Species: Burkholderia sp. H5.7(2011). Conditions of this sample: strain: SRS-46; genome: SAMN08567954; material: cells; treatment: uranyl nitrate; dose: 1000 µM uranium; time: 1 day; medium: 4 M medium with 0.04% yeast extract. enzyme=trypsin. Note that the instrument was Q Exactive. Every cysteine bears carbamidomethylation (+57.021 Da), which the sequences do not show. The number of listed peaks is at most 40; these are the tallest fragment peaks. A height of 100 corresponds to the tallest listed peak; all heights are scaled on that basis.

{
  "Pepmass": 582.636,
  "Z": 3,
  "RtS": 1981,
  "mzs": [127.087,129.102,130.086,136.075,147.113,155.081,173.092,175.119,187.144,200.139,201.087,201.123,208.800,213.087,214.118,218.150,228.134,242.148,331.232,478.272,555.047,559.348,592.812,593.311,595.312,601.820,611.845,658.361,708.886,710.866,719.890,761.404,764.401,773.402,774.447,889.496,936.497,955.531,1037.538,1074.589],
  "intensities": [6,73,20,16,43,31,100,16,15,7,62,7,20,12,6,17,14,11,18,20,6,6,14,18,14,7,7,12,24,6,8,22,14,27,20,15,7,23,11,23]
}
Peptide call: AEETLQNAKSDLDLAK, 0.70; alternatively AEETLQNAKSDIDLAK, 0.30
The I/L forms fit the peaks equally well.
Assignments, taking the likeliest candidate: 129.102 = y1-H2O | 130.086 = y1-NH3 | 147.113 = y1 | 173.092 = a2 | 200.139 = y2-H2O | 201.087 = b2 | 201.123 = y2-NH3 | 218.150 = y2 | 242.148 = internal-LQ | 331.232 = y3 | 559.348 = y5 | 592.812 = y11-H2O++ | 593.311 = y11-NH3++ | 601.820 = y11++ | 658.361 = y12++ | 708.886 = y13++ | 761.404 = y7 | 764.401 = y14-H2O++ | 773.402 = y14++ | 889.496 = y8